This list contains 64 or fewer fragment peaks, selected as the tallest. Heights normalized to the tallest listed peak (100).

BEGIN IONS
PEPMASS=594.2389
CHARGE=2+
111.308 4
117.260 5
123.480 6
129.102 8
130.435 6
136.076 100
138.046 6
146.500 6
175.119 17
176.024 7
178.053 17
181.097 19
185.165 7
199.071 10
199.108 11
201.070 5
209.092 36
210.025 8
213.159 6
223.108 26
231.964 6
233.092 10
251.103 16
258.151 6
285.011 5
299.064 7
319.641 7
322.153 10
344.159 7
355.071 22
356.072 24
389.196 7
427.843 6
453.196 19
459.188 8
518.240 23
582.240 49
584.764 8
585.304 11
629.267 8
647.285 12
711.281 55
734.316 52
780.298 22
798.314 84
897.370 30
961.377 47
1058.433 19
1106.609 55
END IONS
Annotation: {"y1 +R": 175.119, "y2 +M[+15.9949]": 322.153, "y3 +M": 453.196, "y4 +E": 582.240, "y5 +E": 711.281, "y6 +S": 798.314, "y7 +Y": 961.377, "y8 +P": 1058.433, "y3-CH4SO": 389.196, "y4-CH4SO": 518.240, "y5-CH4SO": 647.285, "y6-CH4SO": 734.316, "y6-H2O": 780.298, "b2-H2O": 209.092, "b4-H2O": 459.188, "a2": 199.108, "int. YS-CO": 223.108, "int. YS-H2O": 233.092, "int. YS": 251.103, "Imm-Y": 136.076}
Peptide candidates:
#1 EPYSEEMM[+15.9949]R (0.85)
#2 EPYSEEM[+15.9949]MR (0.15)
Mods: oxidation on M8
Formula: C48H74N12O19S2
Matched intensity: 66%
Bond coverage: 8 of 8
From protein: Tight junction protein 1 (Tjp1, P39447)
Position in protein: 1006-1014
Measured neutral mass: 1186.463 Da
Order not fixed by the main ion series: none

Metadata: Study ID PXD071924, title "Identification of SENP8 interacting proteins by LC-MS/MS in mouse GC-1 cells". The sample was taken from Mus musculus. Sample details: strain: GC-1 spermatogonial cell line; material: cell lysate; genotype: Flag-SENP8 overexpression; extract: anti-Flag immunoprecipitation, in-gel digest. The proteins were cleaved with trypsin. What were the spectra measured on? Orbitrap Fusion Lumos. Peaks come from MaxQuant's processed lists, in which most multiply charged fragments are given as 1+.